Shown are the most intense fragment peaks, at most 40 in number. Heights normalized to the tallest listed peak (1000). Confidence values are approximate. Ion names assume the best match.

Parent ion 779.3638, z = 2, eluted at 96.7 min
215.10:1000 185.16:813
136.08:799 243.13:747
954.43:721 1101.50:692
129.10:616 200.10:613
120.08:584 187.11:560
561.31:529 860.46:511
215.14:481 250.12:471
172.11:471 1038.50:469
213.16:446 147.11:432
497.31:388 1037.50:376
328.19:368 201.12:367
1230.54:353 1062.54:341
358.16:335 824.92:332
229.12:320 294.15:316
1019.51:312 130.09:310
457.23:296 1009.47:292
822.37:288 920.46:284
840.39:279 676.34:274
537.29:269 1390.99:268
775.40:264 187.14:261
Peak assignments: 147.11 = y1+ | 294.15 = y2+ | 561.31 = y5+ | 676.34 = y6+ | 954.43 = y8+ | 1101.50 = y9+ | 1230.54 = y10+ | 215.10 = b2+ | 328.19 = b3+ | 457.23 = b4+ | 129.10 = y1-H2O+ | 130.09 = y1-NH3+ | 497.31 = y5-CH4SO+ | 775.40 = y7-CH4SO+ | 822.37 = y7-NH3+ | 1037.50 = y9-CH4SO+ | 187.11 = a2+ | 201.12 = int DI-CO | 215.14 = int IE-CO | 229.12 = int DI | 243.13 = int IE | 358.16 = int DIE | 120.08 = immonium F | 136.08 = immonium Y | 1038.50 = y9-CH4SO+ isotope
Interpretation: VDIEFDYDGPLM[Oxidation]K
How sure: confident, 99%
Not ruled out: none in contention
Mods: oxidation on M12; Formula: C70H104N14O24S; Monoisotopic mass: 1556.7069 Da; Share of listed intensity explained: 67%; Backbone bonds with an ion: 8 of 12; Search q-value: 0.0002; From protein: 4-aminobutyrate aminotransferase, mitochondrial (Abat, P61922); Residues: 35-47; Taxon: Mus musculus; Residues whose order the peaks leave open: V1-D2, D6-Y7, G9-L11

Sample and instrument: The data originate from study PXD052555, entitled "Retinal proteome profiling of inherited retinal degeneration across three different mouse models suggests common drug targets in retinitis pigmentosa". The sample derives from Mus musculus. The sample: material: retina; genotype: wild type; health: healthy; time: postnatal day 38; setting: dark rearing to postnatal day 28, then cyclic light rearing for 9 days; sex: female. The digesting enzyme was trypsin. Instrument used: Q Exactive. Fragmentation used: HCD.